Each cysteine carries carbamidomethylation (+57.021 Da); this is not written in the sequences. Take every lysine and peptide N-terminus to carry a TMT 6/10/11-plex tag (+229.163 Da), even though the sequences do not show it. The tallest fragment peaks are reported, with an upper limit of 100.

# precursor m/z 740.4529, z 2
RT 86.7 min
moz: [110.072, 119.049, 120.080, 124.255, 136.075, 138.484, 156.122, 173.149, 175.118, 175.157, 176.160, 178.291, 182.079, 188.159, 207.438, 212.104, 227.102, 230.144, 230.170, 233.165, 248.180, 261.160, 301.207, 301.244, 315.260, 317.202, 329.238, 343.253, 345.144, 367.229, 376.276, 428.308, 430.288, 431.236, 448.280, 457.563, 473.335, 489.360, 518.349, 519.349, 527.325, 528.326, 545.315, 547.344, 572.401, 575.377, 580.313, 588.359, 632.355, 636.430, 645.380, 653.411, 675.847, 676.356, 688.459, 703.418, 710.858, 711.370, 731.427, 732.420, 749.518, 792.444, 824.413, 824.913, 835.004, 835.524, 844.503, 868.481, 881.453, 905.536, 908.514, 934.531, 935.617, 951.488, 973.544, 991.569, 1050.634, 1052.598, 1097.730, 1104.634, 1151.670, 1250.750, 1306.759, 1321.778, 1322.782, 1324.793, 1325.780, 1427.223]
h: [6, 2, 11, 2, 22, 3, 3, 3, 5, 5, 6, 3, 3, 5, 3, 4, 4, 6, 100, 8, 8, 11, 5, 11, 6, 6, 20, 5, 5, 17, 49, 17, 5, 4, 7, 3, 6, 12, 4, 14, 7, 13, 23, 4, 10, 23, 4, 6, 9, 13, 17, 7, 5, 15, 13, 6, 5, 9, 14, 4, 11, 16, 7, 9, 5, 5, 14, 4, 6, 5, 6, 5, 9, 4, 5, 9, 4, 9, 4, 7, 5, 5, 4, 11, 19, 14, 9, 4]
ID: VVFIFGPDK (confidence 99%)
Mods: only the fixed ones
Chemical formula: C67[13C]8H116N12[15N]2O16
Theoretical neutral mass: 1478.8903 Da
Share of listed intensity explained: 38%
Cleavages seen: 7 of 8
From protein: Peroxiredoxin-6 (Prdx6, O08709)
Measured neutral mass: 1478.891 Da
Residues the ladder does not order: P7-D8
Marked peaks:
- imm(F), 120.080
- tag ion, 230.170
- a1, 301.244
- b1, 329.238
- y1, 376.276
- b2, 428.308
- b3, 575.377
- y3, 588.359
- y4, 645.380
- b4, 688.459
- y5, 792.444
- b5, 835.524
- y6, 905.536
- y7, 1052.598
- b8, 1104.634
- y8, 1151.670

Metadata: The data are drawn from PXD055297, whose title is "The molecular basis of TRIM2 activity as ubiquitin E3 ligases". Species in the dataset: Homo sapiens and Mus musculus. Conditions of this sample: method: TMT isobaric labelling, high pH reversed-phase fractionation, nanoLC-MS/MS DDA; fraction: fraction 7. enzyme=trypsin. Tandem mass spectra were obtained by HCD.